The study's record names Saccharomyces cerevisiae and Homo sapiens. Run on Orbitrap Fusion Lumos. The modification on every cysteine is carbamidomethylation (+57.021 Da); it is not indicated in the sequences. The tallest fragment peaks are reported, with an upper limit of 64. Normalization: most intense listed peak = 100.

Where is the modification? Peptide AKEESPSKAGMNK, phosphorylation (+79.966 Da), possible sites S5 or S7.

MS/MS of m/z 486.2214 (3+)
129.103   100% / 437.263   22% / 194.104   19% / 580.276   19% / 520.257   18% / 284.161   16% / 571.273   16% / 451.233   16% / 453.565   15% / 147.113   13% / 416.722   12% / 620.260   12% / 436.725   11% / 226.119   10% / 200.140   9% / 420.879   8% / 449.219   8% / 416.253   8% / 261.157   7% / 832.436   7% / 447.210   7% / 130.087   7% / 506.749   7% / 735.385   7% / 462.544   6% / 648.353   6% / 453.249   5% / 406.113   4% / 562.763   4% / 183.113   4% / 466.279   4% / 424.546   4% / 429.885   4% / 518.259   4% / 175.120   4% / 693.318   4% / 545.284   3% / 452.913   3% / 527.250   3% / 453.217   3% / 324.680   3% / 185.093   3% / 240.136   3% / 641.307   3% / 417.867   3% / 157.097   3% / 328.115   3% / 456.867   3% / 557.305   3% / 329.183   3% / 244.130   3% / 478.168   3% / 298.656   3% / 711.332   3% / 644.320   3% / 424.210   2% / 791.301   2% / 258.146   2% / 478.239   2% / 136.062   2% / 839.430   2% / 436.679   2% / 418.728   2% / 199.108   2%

The residue carrying it is S5: AKEES[+79.9663]PSKAGMNK. The assignment to S5 agrees with y8²⁺ at 416.722, y7 at 735.385 and y8 at 832.436, while the assignment to S7 does not.

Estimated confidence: high, 99%
Peak assignments:
ion	m/z
y1-H2O	129.103
y11-H3PO4²⁺	580.276
y5	520.257
y9-H3PO4²⁺	451.233
precursor-H3PO4³⁺	453.565
y1	147.113
y8²⁺	416.722
y11-H2O²⁺	620.260
b2	200.140
y4	449.219
y2	261.157
y8	832.436
y1-NH3	130.087
y7	735.385
y12³⁺	462.544
y6	648.353
b2-NH3	183.113
y12²⁺	693.318
b5-H3PO4	527.250
y6²⁺	324.680
b3	329.183
y2-NH3	244.130
b7-H3PO4	711.332
y12-H3PO4²⁺	644.320
b7-H2O	791.301
b8-H3PO4	839.430